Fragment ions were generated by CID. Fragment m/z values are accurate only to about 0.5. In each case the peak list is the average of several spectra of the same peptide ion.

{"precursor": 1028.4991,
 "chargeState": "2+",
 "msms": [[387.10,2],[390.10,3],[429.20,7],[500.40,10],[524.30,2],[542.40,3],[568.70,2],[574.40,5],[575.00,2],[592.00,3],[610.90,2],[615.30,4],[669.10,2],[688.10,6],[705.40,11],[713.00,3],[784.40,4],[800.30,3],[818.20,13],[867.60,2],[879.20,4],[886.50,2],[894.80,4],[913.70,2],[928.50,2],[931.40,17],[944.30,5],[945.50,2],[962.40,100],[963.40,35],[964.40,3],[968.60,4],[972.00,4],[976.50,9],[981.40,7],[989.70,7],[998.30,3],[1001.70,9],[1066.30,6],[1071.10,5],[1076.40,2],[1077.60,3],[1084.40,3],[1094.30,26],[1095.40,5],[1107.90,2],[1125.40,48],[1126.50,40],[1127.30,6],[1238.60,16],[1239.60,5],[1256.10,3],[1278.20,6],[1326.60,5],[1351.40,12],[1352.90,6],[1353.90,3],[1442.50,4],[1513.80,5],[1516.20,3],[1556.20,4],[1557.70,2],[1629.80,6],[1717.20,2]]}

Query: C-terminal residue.
Arginine, i.e. R.

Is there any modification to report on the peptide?
No.

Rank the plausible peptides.
LPESDYLLYPSYDLPDR
P(correct): 99%
Also possible: none in contention

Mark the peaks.
y(3)	387.10
y(4)	500.40
y(5)	615.30
y(8)	962.40
y(9)	1125.40
y(10)	1238.60
y(11)	1351.40
y(13)	1629.80
y(16)(2+)	972.00
b(6)	705.40
b(7)	818.20
b(8)	931.40
b(9)	1094.30
y(8)-18	944.30
b(5)-18	524.30
b(7)-18	800.30
b(9)-18	1076.40
y(8) isotope	963.40
b(9) isotope	1095.40
y(9) isotope	1126.50
y(10) isotope	1239.60

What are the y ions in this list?
y3, y4, y5, y8, y9, y10, y11, y13 and y16.

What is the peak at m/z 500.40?
m/z 500.40 is labelled y(4), which refers to the last 4 residues (LPDR), charge 1+.